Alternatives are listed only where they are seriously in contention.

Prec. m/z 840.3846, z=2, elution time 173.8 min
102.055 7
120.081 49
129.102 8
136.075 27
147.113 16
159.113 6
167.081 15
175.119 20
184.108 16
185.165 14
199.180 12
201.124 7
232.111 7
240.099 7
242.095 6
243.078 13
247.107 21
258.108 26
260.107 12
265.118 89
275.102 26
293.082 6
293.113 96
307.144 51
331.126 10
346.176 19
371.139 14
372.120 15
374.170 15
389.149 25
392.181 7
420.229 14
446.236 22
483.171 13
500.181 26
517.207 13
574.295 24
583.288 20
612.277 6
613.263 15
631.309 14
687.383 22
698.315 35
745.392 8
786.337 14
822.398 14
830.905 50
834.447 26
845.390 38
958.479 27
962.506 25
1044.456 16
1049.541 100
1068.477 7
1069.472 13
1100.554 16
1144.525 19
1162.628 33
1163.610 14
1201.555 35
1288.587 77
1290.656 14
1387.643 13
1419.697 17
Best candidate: EYVSGGELFDYIC[Carbamidomethyl]K
ID confidence: 0.99
Modifications: carbamidomethylation on C13; Monoisotopic mass: 1678.7549 Da; Error: -0.1 ppm
Fragment matches:
| m/z | ion |
|---|---|
| 293.11 | b2 |
| 265.12 | a2 |
| 1288.59 | y11 |
| 307.14 | y2 |
| 120.08 | F immonium |
| 845.39 | y6 |
| 698.32 | y5 |
| 1201.56 | y10 |
| 958.48 | y7 |
| 136.08 | Y immonium |
| 275.10 | b2-H2O |
| 583.29 | y4 |
| 1144.53 | y9 |
| 147.11 | y1 |
| 374.17 | b3-H2O |
| 420.23 | y3 |
| 1387.64 | y12 |
| 331.13 | int. SGGE |
| 129.10 | y1-H2O |
| 392.18 | b3 |
| 102.06 | a1 |

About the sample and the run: Sample source (organism): Homo sapiens. Conditions of this sample: material: colorectal tissue, microdissected cells (FFPE); clinical group: cancer. The fragments were produced by HCD.